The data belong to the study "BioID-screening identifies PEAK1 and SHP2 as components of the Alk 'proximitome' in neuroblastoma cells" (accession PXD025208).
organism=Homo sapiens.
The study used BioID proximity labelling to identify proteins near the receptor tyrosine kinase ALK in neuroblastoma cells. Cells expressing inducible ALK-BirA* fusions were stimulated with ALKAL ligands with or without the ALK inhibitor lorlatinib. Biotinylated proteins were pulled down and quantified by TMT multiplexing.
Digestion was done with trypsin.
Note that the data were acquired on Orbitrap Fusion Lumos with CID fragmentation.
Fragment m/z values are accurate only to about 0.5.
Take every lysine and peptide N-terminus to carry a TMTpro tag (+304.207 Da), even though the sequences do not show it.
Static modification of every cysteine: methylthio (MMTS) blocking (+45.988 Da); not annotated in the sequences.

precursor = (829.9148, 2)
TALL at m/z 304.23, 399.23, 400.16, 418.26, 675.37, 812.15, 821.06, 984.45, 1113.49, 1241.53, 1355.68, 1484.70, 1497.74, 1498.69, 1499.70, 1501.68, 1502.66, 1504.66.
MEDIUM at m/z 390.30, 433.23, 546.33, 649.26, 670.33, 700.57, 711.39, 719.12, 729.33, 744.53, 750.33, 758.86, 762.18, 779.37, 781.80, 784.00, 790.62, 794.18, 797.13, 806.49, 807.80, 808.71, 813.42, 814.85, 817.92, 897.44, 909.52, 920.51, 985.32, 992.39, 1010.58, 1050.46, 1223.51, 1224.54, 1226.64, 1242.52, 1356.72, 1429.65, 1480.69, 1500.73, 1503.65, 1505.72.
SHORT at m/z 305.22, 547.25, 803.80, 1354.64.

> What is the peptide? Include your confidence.
  IQESFTSEEER [0.99]

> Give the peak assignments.
y_2 at 304.23 | y_3 at 433.23 | y_5 at 649.26 | y_6 at 750.33 | y_7 at 897.44 | y_8 at 984.45 | y_9 at 1113.49 | y_10 at 1241.53 | b_1 at 418.26 | b_2 at 546.33 | b_3 at 675.37 | b_5 at 909.52 | b_6 at 1010.58 | b_8 at 1226.64 | b_9 at 1355.68 | b_10 at 1484.70 | y_10-H2O at 1223.51 | y_10-NH3 at 1224.54 | b_4-H2O at 744.53 | a_1 at 390.30 | precursor-H2O++ at 821.06 | b_2 13C at 547.25 | y_8 13C at 985.32 | y_10 13C at 1242.52 | b_9 13C at 1356.72